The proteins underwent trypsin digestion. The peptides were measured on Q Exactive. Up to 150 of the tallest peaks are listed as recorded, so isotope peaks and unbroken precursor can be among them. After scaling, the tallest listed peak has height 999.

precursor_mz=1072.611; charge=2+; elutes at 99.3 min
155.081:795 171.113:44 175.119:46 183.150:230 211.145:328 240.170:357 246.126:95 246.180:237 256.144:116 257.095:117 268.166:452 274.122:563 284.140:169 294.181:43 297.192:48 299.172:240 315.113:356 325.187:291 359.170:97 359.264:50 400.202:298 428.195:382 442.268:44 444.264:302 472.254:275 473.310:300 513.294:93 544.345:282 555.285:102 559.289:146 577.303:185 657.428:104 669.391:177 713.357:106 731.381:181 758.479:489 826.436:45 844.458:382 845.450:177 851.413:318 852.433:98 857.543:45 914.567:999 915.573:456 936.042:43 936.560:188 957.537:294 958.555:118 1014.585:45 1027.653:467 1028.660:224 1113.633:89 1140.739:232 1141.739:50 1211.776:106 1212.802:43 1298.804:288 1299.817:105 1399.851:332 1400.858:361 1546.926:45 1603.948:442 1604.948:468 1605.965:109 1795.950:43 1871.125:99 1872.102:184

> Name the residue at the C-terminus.
Lysine (K).

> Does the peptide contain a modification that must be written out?
Yes, the peptide has carbamidomethylation on C2.

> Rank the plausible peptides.
IC(cam)PGIGFTSALIGVTLANIVK
Estimated probability: 0.99

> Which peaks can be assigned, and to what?
* 155.081 = internal PG
* 171.113 = internal GI
* 246.126 = a2
* 246.180 = y2
* 268.166 = internal PGI
* 274.122 = b2
* 299.172 = internal LAN
* 315.113 = internal C(cam)PG
* 325.187 = internal PGIG
* 359.264 = y3
* 400.202 = a4
* 428.195 = b4
* 472.254 = internal PGIGF
* 473.310 = y4
* 544.345 = y5
* 657.428 = y6
* 758.479 = y7
* 857.543 = y8
* 914.567 = y9
* 915.573 = y9 isotope
* 936.042 = y19^2+
* 1027.653 = y10
* 1028.660 = y10 isotope
* 1140.739 = y11
* 1141.739 = y11 isotope
* 1211.776 = y12
* 1298.804 = y13
* 1299.817 = y13 isotope
* 1399.851 = y14
* 1400.858 = y14 isotope
* 1546.926 = y15
* 1603.948 = y16
* 1604.948 = y16 isotope
* 1871.125 = y19